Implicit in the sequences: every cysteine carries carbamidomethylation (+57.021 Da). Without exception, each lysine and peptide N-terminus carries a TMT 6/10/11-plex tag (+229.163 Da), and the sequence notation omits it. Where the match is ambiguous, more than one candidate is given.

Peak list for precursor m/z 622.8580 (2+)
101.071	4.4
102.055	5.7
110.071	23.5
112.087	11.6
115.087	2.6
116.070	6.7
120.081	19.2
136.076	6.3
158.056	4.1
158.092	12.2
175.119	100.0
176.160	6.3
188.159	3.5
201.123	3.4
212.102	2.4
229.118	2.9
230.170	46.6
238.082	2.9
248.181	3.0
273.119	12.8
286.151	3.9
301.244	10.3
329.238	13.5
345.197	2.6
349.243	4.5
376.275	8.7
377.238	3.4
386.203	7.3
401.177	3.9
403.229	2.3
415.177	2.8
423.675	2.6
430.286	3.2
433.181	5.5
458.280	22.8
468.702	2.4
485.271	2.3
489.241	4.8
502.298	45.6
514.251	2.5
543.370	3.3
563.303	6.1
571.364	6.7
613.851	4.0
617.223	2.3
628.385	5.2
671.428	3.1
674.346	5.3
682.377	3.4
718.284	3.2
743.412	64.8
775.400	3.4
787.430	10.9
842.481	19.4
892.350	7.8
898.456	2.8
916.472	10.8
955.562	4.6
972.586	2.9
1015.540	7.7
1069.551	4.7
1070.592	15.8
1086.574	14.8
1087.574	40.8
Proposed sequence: VELGDVLDR - firm
Explained intensity: 66%
Backbone bonds with an ion: 8 of 8
Protein: Neogenin/DCC (A0A0A7LUI7)
Protein positions: 704-712
Order not shown by the fragments: none
Peak identities: 102.055 immonium E, 112.087 immonium R-NH3, 158.092 y1-NH3, 175.119 y1, 201.123 internal-LD-CO, 229.118 internal-LD, 230.170 cleaved tag, 273.119 y2-NH3, 301.244 a1, 329.238 b1, 386.203 y3-NH3, 403.229 y3, 430.286 a2, 458.280 b2, 485.271 y4-NH3, 502.298 y4, 543.370 a3, 571.364 b3, 613.851 prec-H2O^2+, 628.385 b4, 674.346 y6, 743.412 b5, 787.430 y7, 842.481 b6, 898.456 y8-H2O, 916.472 y8, 955.562 b7, 1070.592 b8

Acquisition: Sample: Nematostella vectensis. Experimental condition: material: decellularized mesoglea (extracellular matrix). Peptides were generated by digestion with trypsin. The instrument in this experiment was Q Exactive.